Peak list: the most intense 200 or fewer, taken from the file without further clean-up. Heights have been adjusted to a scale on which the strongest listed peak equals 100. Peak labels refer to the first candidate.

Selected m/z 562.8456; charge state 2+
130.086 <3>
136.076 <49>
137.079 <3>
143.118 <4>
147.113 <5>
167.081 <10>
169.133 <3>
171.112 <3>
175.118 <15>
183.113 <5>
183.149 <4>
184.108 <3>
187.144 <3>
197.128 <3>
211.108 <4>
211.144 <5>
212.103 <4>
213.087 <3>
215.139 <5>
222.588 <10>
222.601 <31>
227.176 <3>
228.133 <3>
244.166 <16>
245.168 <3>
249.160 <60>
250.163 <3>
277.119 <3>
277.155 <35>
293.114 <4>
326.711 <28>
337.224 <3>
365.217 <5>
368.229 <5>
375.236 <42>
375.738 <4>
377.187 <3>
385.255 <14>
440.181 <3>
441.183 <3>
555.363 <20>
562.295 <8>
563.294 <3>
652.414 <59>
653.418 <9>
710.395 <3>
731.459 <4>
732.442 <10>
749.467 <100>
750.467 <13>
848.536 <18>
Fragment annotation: 175.12 = y1+ | 385.26 = y3+ | 555.36 = y5+ | 652.41 = y6+ | 326.71 = y6++ | 749.47 = y7+ | 375.24 = y7++ | 848.54 = y8+ | 277.16 = b2+ | 368.23 = y3-NH3+ | 732.44 = y7-NH3+ | 249.16 = a2+ | 143.12 = int(GI-CO) | 169.13 = int(VP-CO) | 171.11 = int(GI) | 183.15 = int(IP-CO) | 197.13 = int(VP) | 211.14 = int(IP) | 365.22 = int(PPGI) | 136.08 = immonium Y | 137.08 = immonium Y iso1 | 250.16 = a2+ iso1 | 375.74 = y7++ iso1 | 653.42 = y6+ iso1 | 750.47 = y7+ iso1
Proposed peptide: IYVPPGIPLR - very strong
PTMs: none
Theoretical neutral mass: 1123.6754 Da
Intensity explained: 77%
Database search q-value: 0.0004
Organism: Cajanus cajan
Order not shown by the fragments: I1-Y2, G6-I7, P8-L9

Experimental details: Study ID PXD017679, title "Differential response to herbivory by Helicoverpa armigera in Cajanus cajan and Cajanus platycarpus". Source species: Cajanus cajan. Leaf protein extraction, FASP digestion with trypsin, C18 stage-tip cleanup, LC-MS/MS on Q Exactive HF. Sample details: material: leaf. The proteins underwent trypsin digestion. MS instrument: Q Exactive HF.